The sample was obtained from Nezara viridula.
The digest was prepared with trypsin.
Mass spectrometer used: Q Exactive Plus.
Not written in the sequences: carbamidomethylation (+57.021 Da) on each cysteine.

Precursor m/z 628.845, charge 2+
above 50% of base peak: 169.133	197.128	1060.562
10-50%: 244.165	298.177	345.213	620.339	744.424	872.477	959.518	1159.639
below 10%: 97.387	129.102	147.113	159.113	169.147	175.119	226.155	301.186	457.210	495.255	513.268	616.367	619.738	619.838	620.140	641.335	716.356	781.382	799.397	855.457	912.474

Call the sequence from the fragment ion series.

The precursor at m/z 628.845, charge 2+, has a neutral mass of 1255.675 Da.

y ions in order from the C-terminus, measured from water plus a proton (19.018):
y1 147.113: +128.095 = K
y2 244.165: +97.052 = P
y3 345.213: +101.048 = T
y 616.367: +271.154 = a gap, not read here
y 744.424: +128.057 = Q
y 872.477: +128.053 = Q
y 959.518: +87.041 = S
y 1060.562: +101.044 = T
y 1159.639: +99.077 = V
Whole peptide (MH+) minus the last y ion: 97.04 = P

b ladder as read from the N-terminus, with a proton (1.007) as the base:
b2 197.128: +196.121 = perhaps P + V (order unknown)
b3 298.177: +101.049 = T
b5 513.268: +215.091 = perhaps N + T, or Q + S (order unknown)
b 799.397: +286.129 = a gap, not read here
b 912.474: +113.077 = L/I
Between the last b ion and the whole peptide (MH+ - H2O): 326.20 = a gap, not read here

Given the precursor mass, the b ion at 799.397 and the y ion at 616.367 break bonds that are 158.07 apart: perhaps A + S, or G + T (order unknown)

The steps fix PVTSQQ{158.07}LTPK, where a mass stands for residues that they leave open. L stands for leucine or isoleucine, which have the same mass.

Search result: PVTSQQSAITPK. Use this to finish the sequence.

Gap 158.07 -> SA (158.069)
Peptide mass: 1255.677 Da (calculated).

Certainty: high
Ions assigned: y1 = 147.113, y2 = 244.165, y3 = 345.213, y6 = 616.367, y7 = 744.424, y8 = 872.477, y9 = 959.518, y10 = 1060.562, y11 = 1159.639, b2 = 197.128, b3 = 298.177, b5 = 513.268, b8 = 799.397, b9 = 912.474, y1-H2O = 129.102, y2-H2O = 226.155, y8-NH3 = 855.457, b5-H2O = 495.255, b8-H2O = 781.382, a2 = 169.133, precursor-H2O^2 = 619.838, precursor-NH3^2 = 620.339